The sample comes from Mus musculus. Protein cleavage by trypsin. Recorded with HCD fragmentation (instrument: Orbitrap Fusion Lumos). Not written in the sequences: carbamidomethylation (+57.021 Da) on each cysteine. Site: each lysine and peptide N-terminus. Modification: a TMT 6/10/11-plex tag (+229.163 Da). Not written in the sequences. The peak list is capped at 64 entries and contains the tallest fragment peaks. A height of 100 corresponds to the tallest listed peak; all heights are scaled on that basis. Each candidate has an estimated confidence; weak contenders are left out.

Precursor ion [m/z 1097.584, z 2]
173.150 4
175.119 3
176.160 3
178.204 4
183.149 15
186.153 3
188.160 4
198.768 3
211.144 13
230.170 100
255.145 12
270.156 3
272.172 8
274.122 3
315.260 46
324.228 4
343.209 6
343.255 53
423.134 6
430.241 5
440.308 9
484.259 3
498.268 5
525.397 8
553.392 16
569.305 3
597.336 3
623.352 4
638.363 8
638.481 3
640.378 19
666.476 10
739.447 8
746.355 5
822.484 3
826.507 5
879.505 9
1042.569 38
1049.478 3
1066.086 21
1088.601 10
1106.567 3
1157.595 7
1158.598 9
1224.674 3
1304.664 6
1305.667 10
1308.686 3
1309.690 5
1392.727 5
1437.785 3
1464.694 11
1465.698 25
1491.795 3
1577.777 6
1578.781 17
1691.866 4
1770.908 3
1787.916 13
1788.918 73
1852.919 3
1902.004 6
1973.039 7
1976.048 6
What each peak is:
175.119: y1
272.172: y2
343.209: y3
430.241: y4
640.378: y6
739.447: y7
1106.567: y10
343.255: b1
440.308: b2
553.392: b3
666.476: b4
826.507: b5
1088.601: b7
1308.686: b9
255.145: y2-NH3
623.352: y6-NH3
822.484: y8-CH4SO
879.505: y9-CH4SO
1042.569: y10-CH4SO
1157.595: y11-CH4SO
1304.664: y12-CH4SO
1464.694: y13-CH4SO
1577.777: y14-CH4SO
1787.916: y16-CH4SO
315.260: a1
525.397: a3
638.481: a4
324.228: int(PII)
423.134: int(CFD)
484.259: int(PIIC)
746.355: int(PIICFD)
230.170: intact tag
1158.598: y11-CH4SO isotope
1305.667: y12-CH4SO isotope
1309.690: b9 isotope
Best match: LPIICFDYGM(+15.99)VPISAPR (confidence 99%)
Modifications: oxidation on M10
Chemical formula: C98[13C]4H161N22[15N]O26S2
Theoretical neutral mass: 2193.1529 Da
Protein match: Murinoglobulin-1 (Mug1, P28665)
Location: 676-692
Organism: Mus musculus